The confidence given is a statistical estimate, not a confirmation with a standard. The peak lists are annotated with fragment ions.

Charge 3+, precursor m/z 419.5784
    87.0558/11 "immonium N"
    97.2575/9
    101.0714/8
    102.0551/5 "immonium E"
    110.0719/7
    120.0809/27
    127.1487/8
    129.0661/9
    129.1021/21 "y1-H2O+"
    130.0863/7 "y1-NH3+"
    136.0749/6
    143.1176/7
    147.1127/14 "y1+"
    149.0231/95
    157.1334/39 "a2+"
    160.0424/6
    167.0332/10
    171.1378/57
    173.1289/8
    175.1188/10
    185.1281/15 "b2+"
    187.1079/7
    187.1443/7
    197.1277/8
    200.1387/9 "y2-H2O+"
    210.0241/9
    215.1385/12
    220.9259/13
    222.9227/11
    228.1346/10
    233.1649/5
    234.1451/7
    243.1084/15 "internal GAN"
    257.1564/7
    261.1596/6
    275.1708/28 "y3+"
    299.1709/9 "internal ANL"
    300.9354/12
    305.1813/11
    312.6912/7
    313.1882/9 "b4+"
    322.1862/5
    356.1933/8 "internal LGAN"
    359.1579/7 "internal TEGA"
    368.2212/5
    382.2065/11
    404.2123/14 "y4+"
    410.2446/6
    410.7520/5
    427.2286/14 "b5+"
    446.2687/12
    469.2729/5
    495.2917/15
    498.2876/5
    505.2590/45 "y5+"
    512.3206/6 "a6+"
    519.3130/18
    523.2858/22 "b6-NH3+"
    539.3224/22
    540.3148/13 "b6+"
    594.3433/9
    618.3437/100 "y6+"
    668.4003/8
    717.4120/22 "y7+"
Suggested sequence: ALGANLVLTEGAK (0.99)
PTMs: none | Precursor mass error: -0.2 ppm | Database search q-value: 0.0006 | Observed mass: 1255.713 Da | Stretches of unproven order: A1-L2, G3-A4, G11-A12

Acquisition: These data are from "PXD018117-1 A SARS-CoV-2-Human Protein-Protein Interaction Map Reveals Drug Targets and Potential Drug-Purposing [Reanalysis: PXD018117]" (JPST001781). The proteins underwent trypsin digestion. The mass spectrometer was Q Exactive Plus.